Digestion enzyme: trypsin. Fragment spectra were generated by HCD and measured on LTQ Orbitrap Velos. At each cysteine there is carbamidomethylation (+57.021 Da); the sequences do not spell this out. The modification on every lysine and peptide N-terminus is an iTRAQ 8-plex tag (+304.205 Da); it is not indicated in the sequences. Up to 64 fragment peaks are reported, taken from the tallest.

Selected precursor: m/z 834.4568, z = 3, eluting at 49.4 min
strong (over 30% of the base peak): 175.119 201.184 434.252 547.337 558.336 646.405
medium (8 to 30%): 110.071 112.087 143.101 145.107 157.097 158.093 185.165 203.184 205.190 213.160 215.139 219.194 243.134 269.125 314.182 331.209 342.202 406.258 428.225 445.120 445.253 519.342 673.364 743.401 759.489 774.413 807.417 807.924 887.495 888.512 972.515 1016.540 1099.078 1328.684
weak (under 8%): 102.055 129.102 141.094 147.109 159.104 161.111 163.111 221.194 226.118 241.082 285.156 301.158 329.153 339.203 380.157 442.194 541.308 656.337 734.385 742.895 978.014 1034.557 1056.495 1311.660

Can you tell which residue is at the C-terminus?
Arginine, symbol R.

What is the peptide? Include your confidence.
EIVIEERPSQELTDLNGVR - 99%

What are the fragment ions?
175.119 -> y1, 331.209 -> y3, 445.253 -> y4, 558.336 -> y5, 673.364 -> y6, 774.413 -> y7, 887.495 -> y8, 1016.540 -> y9, 1328.684 -> y12, 742.895 -> y13++, 807.417 -> y14++, 978.014 -> y17++, 1034.557 -> y18++, 434.252 -> b1, 547.337 -> b2, 646.405 -> b3, 759.489 -> b4, 972.515 -> b14++, 158.093 -> y1-NH3, 314.182 -> y3-NH3, 428.225 -> y4-NH3, 541.308 -> y5-NH3, 656.337 -> y6-NH3, 1311.660 -> y12-NH3, 406.258 -> a1, 519.342 -> a2, 129.102 -> GV-CO internal, 157.097 -> GV internal, 185.165 -> IV-CO internal, 213.160 -> IV internal, 215.139 -> LT internal, 243.134 -> IE internal, 285.156 -> LNG internal, 342.202 -> VIE internal, 442.194 -> PSQE internal, 102.055 -> imm. E, 112.087 -> imm. R-NH3, 743.401 -> y13++ iso1, 807.924 -> y14++ iso1, 888.512 -> y8 iso1

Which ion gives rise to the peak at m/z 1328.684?
The ion y12 gives the peak at m/z 1328.684; it corresponds to the last 12 residues (PSQELTDLNGVR), charge 1+.

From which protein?
Methylthioribose-1-phosphate isomerase (Mri1, Q5HZE4, Rattus norvegicus), residues 294 to 312 (not unique: other genes encoding it, 1).